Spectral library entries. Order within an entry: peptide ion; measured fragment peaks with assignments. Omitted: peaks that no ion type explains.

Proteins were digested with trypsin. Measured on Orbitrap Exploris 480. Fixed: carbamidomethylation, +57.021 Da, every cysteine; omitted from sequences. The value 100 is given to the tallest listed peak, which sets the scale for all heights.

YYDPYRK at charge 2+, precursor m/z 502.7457
129.103 2 [y1-H2O]
136.076 100 [imm. Y]
251.102 2 [internal-YD-CO]
279.100 2 [internal-YD]
282.170 4 [y4++]
299.138 36 [a2]
327.135 3 [b2]
417.223 3 [internal-PYR]
442.159 3 [b3]
466.277 3 [y3]
546.305 4 [y4-NH3]
563.330 55 [y4]
678.360 21 [y5]
841.423 11 [y6]
ID confidence: 0.95